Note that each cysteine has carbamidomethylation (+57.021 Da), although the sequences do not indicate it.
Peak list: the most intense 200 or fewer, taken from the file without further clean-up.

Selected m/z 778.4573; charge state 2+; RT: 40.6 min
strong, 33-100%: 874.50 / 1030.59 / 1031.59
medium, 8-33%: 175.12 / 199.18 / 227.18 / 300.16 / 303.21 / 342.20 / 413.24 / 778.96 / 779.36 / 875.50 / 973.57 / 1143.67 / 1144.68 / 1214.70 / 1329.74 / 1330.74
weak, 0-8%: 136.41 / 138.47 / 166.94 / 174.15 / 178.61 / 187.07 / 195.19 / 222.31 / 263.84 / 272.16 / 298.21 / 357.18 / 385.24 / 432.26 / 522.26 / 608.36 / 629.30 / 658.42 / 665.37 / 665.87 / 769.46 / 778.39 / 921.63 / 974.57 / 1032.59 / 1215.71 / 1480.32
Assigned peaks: 175.12 (y1), 187.07 (int DA), 199.18 (a2), 227.18 (b2), 300.16 (int LDA), 303.21 (y2), 342.20 (b3), 357.18 (int DALG), 385.24 (a4), 413.24 (b4), 432.26 (y3), 658.42 (y5), 665.37 (y12^2), 874.50 (y7), 875.50 (y7 13C), 973.57 (y8), 974.57 (y8 13C), 1030.59 (y9), 1031.59 (y9 13C), 1143.67 (y10), 1144.68 (y10 13C), 1214.70 (y11), 1215.71 (y11 13C), 1329.74 (y12), 1330.74 (y12 13C)
Interpretation: LLDALGVSEILEKR
Conf.: secure, 99%
Close rivals: -
Modifications: none | Precursor mass error: +1.2 ppm | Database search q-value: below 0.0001 | Precursor neutral mass: 1554.900 Da | Residues whose order the peaks leave open: S8-E9

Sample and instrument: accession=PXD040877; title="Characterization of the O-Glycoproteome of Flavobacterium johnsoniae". Species of origin: Flavobacterium johnsoniae UW101. Recorded for this sample: strain: UW101; extract: SDS-PAGE gel bands, trypsin digest. The digest was prepared with trypsin. Note that the instrument was Orbitrap Fusion Lumos.